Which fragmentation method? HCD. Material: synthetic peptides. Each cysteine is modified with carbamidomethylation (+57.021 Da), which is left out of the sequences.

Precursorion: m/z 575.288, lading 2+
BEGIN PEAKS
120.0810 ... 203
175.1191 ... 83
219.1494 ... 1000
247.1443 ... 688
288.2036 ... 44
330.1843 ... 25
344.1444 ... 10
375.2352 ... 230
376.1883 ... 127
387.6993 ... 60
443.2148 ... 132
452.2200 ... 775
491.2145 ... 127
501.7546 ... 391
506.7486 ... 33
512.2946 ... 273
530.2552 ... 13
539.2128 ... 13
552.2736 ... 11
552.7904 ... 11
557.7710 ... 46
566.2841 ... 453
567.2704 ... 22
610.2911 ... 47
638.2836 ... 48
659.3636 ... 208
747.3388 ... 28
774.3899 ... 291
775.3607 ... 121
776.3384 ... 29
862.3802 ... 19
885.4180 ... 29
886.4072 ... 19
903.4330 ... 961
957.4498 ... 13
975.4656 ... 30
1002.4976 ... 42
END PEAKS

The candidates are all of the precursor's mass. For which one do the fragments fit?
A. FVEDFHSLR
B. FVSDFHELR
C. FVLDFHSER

Answer: A (FVEDFHSLR). Match counts for b and y ions: 18 for A, 9 for B and 7 for C.

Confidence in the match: 0.99
Fragment ions:
219.1494  a2
903.4330  y7
452.2200  y7++
247.1443  b2
566.2841  prec-H2O++
501.7546  y8++
774.3899  y6
512.2946  y4
375.2352  y3
659.3636  y5
120.0810  imm(F)
443.2148  y7-H2O++
491.2145  b4
376.1883  b3
175.1191  y1
387.6993  y6++
638.2836  b5
610.2911  a5
288.2036  y2
1002.4976  y8
975.4656  b8
885.4180  y7-H2O
330.1843  y5++
886.4072  y7-NH3
862.3802  b7
957.4498  b8-H2O
344.1444  internal-VED